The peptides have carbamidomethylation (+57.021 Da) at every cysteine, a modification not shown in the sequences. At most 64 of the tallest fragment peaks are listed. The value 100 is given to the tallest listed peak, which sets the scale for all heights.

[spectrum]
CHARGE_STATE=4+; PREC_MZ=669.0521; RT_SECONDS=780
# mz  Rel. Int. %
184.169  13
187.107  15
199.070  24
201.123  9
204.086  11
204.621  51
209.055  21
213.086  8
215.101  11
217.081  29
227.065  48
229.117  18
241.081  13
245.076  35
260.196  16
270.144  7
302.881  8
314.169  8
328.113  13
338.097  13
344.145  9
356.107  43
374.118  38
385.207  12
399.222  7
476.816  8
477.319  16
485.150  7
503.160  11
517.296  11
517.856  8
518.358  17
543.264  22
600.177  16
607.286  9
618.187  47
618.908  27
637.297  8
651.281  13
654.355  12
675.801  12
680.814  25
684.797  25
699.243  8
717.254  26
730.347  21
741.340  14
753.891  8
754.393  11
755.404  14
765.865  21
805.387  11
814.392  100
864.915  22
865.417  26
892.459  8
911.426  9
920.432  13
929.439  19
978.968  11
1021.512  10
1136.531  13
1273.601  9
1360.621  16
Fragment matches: {"814.392": "y14++", "227.065": "b2-H2O+", "618.187": "b5+", "356.107": "b3-H2O+", "374.118": "b3+", "245.076": "b2+", "217.081": "a2+", "865.417": "y15++ 13C", "717.254": "b6+", "680.814": "y11++", "543.264": "y14+++", "864.915": "y15++", "730.347": "y12++", "765.865": "y13++", "929.439": "y16++", "229.117": "internal VE", "600.177": "b5-H2O+", "1360.621": "y11+", "260.196": "y2+", "187.107": "internal VS", "755.404": "y6+", "1136.531": "y9+", "920.432": "y16-H2O++", "654.355": "y5+", "805.387": "y14-H2O++", "215.101": "internal DV", "503.160": "b4+", "517.296": "y4+", "978.968": "y17++", "1021.512": "y8+", "607.286": "internal PAVSHD", "201.123": "internal VE-CO", "344.145": "internal EDV", "892.459": "y7+", "314.169": "internal DVV", "637.297": "y10++", "699.243": "b6-H2O+", "270.144": "internal TPA", "485.150": "b4-H2O+"}
Best match: [+42.0106]-DSEEDVVETPAVSHDEHTHQEIK (strong)
Precursor error: -1.7 ppm; Intensity explained: 68%; Bond coverage: 19 of 22; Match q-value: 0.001; From protein: Lipoamide acyltransferase component of branched-chain alpha-keto acid dehydrogenase complex, mitochondrial (Dbt, P53395); Taxon: Mus musculus; Measured neutral mass: 2672.179 Da; Order not fixed by the main ion series: D1-S2, Q20-E21, I22-K23

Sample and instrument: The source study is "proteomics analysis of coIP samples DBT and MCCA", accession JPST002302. Taxonomy: Mus musculus. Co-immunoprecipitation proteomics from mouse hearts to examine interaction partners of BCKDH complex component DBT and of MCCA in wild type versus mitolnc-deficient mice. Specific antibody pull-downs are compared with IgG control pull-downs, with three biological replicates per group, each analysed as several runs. Sample details: genotype: wild type; treatment: anti-DBT antibody pull-down. Digestion of the proteins employed trypsin. The instrument in this experiment was Q Exactive; ions were fragmented by HCD.